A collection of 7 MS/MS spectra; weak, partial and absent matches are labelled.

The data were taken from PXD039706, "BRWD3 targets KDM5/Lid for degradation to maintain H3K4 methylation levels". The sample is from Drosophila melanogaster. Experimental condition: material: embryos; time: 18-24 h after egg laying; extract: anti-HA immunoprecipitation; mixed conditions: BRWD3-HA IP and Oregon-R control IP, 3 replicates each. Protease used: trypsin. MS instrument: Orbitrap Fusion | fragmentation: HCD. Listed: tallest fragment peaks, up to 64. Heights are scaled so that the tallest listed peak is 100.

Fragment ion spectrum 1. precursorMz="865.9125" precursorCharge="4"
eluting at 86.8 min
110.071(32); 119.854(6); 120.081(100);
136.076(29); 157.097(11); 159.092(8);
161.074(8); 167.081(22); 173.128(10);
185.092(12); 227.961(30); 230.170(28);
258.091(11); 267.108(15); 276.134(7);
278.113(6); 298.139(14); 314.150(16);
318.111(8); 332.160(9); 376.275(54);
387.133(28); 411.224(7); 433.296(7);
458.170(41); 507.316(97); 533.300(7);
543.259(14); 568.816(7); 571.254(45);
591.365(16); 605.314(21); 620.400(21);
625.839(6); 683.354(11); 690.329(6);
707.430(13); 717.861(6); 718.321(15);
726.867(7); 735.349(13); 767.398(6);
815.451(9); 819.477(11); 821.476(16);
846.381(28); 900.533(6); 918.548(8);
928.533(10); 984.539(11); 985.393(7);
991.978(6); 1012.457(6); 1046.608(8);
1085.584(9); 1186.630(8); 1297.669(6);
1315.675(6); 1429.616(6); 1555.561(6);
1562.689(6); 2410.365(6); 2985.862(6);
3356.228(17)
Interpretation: C[+57.0215]PEALFQPSFLGMEAC[+57.0215]GIHETTYNSIMK[+229.1629]
Chance of being right: 0.99
Lower-ranked matches: nothing close
Precursor mass error: +1.0 ppm | Share of listed intensity explained: 75% | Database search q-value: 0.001 | Source protein: Actin-5C (Act5C, P10987)
Peak assignments: 110.071 [immonium H]; 120.081 [immonium F]; 136.076 [immonium Y]; 157.097 [internal PS-CO]; 167.081 [internal PS-H2O]; 185.092 [internal PS]; 230.170 [tag ion]; 258.091 [b2]; 267.108 [internal HE]; 276.134 [internal FQ]; 278.113 [internal YN]; 298.139 [internal PEA]; 314.150 [internal PSF-H2O]; 318.111 [internal GME]; 332.160 [internal PSF]; 376.275 [y1]; 387.133 [b3]; 411.224 [internal PEAL]; 458.170 [b4]; 507.316 [y2]; 543.259 [a5]; 571.254 [b5]; 620.400 [y3]; 690.329 [a6]; 707.430 [y4]; 717.861 [y10-H2O^2]; 718.321 [b6]; 726.867 [y10^2]; 821.476 [y5]; 846.381 [b7]; 984.539 [y6]; 991.978 [y15^2]; 1012.457 [b9-H2O]; 1085.584 [y7]; 1186.630 [y8]; 1297.669 [y9-H2O]; 1315.675 [y9]

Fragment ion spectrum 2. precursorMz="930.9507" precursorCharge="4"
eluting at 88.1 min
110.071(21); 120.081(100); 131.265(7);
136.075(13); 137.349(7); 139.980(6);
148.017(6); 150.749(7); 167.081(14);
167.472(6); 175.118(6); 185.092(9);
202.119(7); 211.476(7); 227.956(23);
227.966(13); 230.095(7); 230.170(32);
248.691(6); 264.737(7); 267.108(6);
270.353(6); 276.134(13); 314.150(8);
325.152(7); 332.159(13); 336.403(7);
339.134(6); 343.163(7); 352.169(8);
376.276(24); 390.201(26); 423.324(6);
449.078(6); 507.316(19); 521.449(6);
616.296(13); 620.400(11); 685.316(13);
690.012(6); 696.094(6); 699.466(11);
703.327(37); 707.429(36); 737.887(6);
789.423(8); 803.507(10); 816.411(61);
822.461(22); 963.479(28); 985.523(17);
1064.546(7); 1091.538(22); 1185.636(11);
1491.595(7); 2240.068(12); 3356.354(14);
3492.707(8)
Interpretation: [+229.1629]-C[+57.0215]PESLFQPSFLGMESC[+57.0215]GIHETVYN[+0.9840]SIMK[+229.1629]
Chance of being right: 0.90
Lower-ranked matches: nothing close
Precursor mass error: -0.3 ppm | Share of listed intensity explained: 68% | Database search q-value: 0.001
Peak assignments: 110.071 [immonium H]; 120.081 [immonium F]; 136.075 [immonium Y]; 167.081 [internal PS-H2O]; 185.092 [internal PS]; 230.170 [tag ion]; 267.108 [internal HE]; 276.134 [internal FQ]; 314.150 [internal PSF-H2O]; 332.159 [internal PSF]; 376.276 [y1]; 390.201 [b1]; 507.316 [y2]; 616.296 [b3]; 620.400 [y3]; 685.316 [b4-H2O]; 703.327 [b4]; 707.429 [y4]; 816.411 [b5]; 822.461 [y5]; 963.479 [b6]; 985.523 [y6]; 1091.538 [b7]; 1185.636 [y8]

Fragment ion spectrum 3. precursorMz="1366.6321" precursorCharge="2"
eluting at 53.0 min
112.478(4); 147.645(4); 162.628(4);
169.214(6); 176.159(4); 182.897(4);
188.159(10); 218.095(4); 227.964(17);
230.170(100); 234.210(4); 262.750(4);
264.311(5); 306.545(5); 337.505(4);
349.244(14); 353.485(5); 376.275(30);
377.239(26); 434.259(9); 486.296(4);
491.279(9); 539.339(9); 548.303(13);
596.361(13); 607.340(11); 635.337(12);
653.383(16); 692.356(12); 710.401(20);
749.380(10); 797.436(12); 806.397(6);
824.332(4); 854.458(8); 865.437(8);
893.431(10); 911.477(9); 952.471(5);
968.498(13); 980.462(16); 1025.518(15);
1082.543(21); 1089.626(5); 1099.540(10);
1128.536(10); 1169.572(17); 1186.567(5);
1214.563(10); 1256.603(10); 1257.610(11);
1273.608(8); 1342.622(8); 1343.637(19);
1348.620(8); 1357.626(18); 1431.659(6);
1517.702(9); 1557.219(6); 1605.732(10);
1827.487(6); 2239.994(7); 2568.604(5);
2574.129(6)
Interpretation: [+229.1629]-FGGGSGGGSSFSSSSSSGGGGGSGGGYK[+229.1629] with an M+1 precursor
Chance of being right: 0.99
Lower-ranked matches: nothing close
Share of listed intensity explained: 74% | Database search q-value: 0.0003 | Source protein: GH19142p (Dmel\CG17549, Q9VIX6)
Peak assignments: 230.170 [tag ion]; 349.244 [a1]; 376.275 [y1]; 377.239 [b1]; 434.259 [b2]; 491.279 [b3]; 539.339 [y2]; 548.303 [b4]; 596.361 [y3]; 607.340 [a5]; 635.337 [b5]; 653.383 [y4]; 692.356 [b6]; 710.401 [y5]; 749.380 [b7]; 797.436 [y6]; 806.397 [b8]; 854.458 [y7]; 865.437 [a9]; 893.431 [b9]; 911.477 [y8]; 952.471 [a10]; 968.498 [y9]; 980.462 [b10]; 1025.518 [y10]; 1082.543 [y11]; 1169.572 [y12]; 1186.567 [a12]; 1214.563 [b12]; 1256.603 [y13]; 1257.610 [y13+i]; 1343.637 [y14]; 1357.626 [parent-NH3^2]; 1517.702 [y16]

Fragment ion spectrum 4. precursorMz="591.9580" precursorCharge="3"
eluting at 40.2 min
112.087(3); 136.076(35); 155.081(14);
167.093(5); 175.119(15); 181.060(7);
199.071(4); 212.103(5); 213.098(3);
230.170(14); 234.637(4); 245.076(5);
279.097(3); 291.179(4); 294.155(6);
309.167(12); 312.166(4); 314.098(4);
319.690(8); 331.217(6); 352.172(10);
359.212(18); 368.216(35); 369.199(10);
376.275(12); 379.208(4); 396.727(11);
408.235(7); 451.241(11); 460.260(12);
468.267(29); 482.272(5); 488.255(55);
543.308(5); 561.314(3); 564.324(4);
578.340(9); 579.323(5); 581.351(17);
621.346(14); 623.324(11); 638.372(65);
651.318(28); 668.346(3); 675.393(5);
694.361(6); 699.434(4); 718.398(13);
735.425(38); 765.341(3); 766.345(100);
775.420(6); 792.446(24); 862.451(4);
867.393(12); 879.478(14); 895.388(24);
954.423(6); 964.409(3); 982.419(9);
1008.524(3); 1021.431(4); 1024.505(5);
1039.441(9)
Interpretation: [+229.1629]-EEYDESGPGIVH[+57.0215]R
Chance of being right: 0.90
Lower-ranked matches: nothing close
Precursor mass error: -0.6 ppm | Share of listed intensity explained: 87% | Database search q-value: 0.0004
Peak assignments: 112.087 [immonium R-NH3]; 136.076 [immonium Y]; 155.081 [internal GP]; 175.119 [y1]; 212.103 [internal GPG]; 230.170 [tag ion]; 234.637 [y3^2]; 245.076 [internal DE]; 279.097 [internal YD]; 291.179 [y4^2]; 294.155 [internal VH[+57.0215]]; 319.690 [y5^2]; 331.217 [a1]; 352.172 [y2-NH3]; 359.212 [b1]; 368.216 [y6^2]; 369.199 [y2]; 396.727 [y7^2]; 451.241 [y3-NH3]; 460.260 [a2]; 468.267 [y3]; 488.255 [b2]; 561.314 [internal PGIVH[+57.0215]]; 564.324 [y4-NH3]; 581.351 [y4]; 621.346 [y5-NH3]; 623.324 [a3]; 638.372 [y5]; 651.318 [b3]; 718.398 [y6-NH3]; 735.425 [y6]; 766.345 [b4]; 775.420 [y7-NH3]; 792.446 [y7]; 862.451 [y8-NH3]; 867.393 [a5]; 879.478 [y8]; 895.388 [b5]; 954.423 [a6]; 964.409 [b6-H2O]; 982.419 [b6]; 1008.524 [y9]; 1021.431 [b7-H2O]; 1039.441 [b7]

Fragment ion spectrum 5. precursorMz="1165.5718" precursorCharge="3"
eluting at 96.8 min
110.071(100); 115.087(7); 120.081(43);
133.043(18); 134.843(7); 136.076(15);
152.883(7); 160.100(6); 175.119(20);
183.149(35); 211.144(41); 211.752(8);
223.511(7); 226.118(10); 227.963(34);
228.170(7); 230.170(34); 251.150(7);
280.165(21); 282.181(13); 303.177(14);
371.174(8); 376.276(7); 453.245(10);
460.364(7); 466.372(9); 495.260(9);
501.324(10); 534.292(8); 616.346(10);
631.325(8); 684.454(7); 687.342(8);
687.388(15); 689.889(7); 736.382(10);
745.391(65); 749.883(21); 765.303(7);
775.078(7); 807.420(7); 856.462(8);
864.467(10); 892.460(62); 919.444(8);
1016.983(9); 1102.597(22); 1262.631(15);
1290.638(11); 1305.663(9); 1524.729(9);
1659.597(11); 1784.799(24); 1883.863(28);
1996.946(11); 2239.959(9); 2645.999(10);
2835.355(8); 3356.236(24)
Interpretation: [+229.1629]-ATVEDFPLC[+57.0215]VHLVSDEYEQ[+0.9840]LSSEALEAGR
Chance of being right: 0.50
Lower-ranked matches: something else (prob. 0.50)
Peak assignments: 110.071 [immonium H]; 120.081 [immonium F]; 133.043 [immonium C(cam)]; 136.076 [immonium Y]; 175.119 [y1]; 183.149 [internal PL-CO]; 211.144 [internal PL]; 230.170 [tag ion]; 251.150 [internal HL]; 303.177 [y3]; 371.174 [internal PLC[+57.0215]]; 501.324 [b3]; 616.346 [y6]; 745.391 [b5]; 749.883 [b11^2]; 864.467 [a6]; 892.460 [b6]; 919.444 [y9]; 1102.597 [b8]; 1262.631 [b9]; 1290.638 [y12]; 1784.799 [y16]; 1883.863 [y17]; 1996.946 [y18]

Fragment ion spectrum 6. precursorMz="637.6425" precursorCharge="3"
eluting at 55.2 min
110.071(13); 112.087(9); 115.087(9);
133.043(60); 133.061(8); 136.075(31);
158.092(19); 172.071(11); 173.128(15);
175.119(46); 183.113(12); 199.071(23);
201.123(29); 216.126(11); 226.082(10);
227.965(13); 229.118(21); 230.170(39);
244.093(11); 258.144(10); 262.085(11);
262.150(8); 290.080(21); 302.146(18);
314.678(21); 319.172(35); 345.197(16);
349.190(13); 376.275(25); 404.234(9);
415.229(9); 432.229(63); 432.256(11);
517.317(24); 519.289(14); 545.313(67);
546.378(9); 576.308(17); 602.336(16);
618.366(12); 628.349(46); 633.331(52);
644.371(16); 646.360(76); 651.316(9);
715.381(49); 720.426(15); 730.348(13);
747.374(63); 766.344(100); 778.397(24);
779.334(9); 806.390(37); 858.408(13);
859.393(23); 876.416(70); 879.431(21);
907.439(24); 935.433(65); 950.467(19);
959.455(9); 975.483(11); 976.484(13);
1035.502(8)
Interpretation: [+229.1629]-DSLTC[+57.0215]EVENGGSLGSR with an M+1 precursor
Chance of being right: 0.99
Lower-ranked matches: nothing close
Share of listed intensity explained: 72% | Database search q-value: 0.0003 | Source protein: Pyruvate kinase (Pyk, O62619)
Peak assignments: 112.087 [immonium R-NH3]; 133.043 [immonium C(cam)]; 158.092 [y1-NH3]; 172.071 [internal NG]; 173.128 [internal SL-CO]; 175.119 [y1]; 183.113 [internal SL-H2O]; 201.123 [internal SL]; 226.082 [internal EN-H2O]; 229.118 [internal EV]; 230.170 [tag ion]; 244.093 [internal EN]; 258.144 [internal GSL]; 262.085 [internal TC[+57.0215]]; 262.150 [y2]; 290.080 [internal C[+57.0215]E]; 302.146 [y3-NH3]; 319.172 [y3]; 345.197 [b1]; 404.234 [a2]; 415.229 [y4-NH3]; 432.229 [b2]; 432.256 [y4]; 517.317 [a3]; 519.289 [y5]; 545.313 [b3]; 576.308 [y6]; 618.366 [a4]; 628.349 [b4-H2O]; 633.331 [y7]; 646.360 [b4]; 730.348 [y8-NH3]; 747.374 [y8]; 778.397 [a5]; 806.390 [b5]; 858.408 [y9-H2O]; 859.393 [y9-NH3]; 876.416 [y9]; 907.439 [a6]; 935.433 [b6]; 975.483 [y10]; 976.484 [y10+i]

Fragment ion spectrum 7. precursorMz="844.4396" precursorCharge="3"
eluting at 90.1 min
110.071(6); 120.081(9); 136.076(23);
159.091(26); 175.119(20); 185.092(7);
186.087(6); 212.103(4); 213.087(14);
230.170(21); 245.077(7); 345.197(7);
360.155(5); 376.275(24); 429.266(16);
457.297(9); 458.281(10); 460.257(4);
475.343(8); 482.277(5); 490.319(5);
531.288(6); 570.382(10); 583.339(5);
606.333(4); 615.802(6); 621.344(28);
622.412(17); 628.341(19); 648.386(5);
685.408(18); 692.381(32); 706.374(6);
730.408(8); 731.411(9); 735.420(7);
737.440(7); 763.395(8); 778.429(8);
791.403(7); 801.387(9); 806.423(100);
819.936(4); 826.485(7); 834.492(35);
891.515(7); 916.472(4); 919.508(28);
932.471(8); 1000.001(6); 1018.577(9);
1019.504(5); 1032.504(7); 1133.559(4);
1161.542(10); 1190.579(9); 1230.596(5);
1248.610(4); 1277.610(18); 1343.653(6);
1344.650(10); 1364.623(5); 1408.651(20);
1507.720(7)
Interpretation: [+229.1629]-NLLDC[+57.0215]SSQTYWVPDFVK[+229.1629] with an M+1 precursor
Chance of being right: 0.99
Lower-ranked matches: nothing close
Share of listed intensity explained: 36% | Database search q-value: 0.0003 | Source protein: Isoleucine--tRNA ligase, cytoplasmic (IleRS, Q8MSW0)
Peak assignments: 120.081 [immonium F]; 136.076 [immonium Y]; 159.091 [immonium W]; 230.170 [tag ion]; 360.155 [internal PDF]; 376.275 [y1]; 457.297 [b2]; 458.281 [y6-H2O^2]; 475.343 [y2]; 570.382 [b3]; 622.412 [y3]; 685.408 [b4]; 692.381 [y9^2]; 737.440 [y4]; 834.492 [y5]; 932.471 [b6]; 1019.504 [b7]; 1230.596 [b9-H2O]; 1248.610 [b9]